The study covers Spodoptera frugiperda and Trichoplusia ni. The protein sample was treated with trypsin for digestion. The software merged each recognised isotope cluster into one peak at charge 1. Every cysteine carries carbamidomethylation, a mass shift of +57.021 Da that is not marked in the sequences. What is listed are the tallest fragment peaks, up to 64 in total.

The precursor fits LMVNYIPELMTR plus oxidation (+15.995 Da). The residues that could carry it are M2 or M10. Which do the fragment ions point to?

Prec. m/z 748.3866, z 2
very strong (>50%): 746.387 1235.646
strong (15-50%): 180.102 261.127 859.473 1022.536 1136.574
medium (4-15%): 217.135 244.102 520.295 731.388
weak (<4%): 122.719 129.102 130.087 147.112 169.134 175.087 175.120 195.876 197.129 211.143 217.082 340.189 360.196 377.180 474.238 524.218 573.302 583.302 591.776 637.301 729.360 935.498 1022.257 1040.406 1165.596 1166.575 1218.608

The fragment evidence, y6 at 746.387, y9 at 1136.574 and y10 at 1235.646, agrees with M2 but not with M10. The site is M2: LM(ox)VNYIPELMTR.

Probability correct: 99%
Assigned peaks:
m/z 746.387: y6
m/z 1235.646: y10
m/z 1136.574: y9
m/z 1022.536: y8
m/z 261.127: b2
m/z 859.473: y7
m/z 520.295: y4
m/z 524.218: int. M(ox)VNY
m/z 377.180: int. VNY
m/z 197.129: b2-CH4SO
m/z 729.360: y6-NH3
m/z 175.120: y1
m/z 637.301: b5
m/z 474.238: b4
m/z 573.302: b5-CH4SO
m/z 360.196: b3
m/z 340.189: int. IPE
m/z 1218.608: y10-NH3
m/z 211.143: int. IP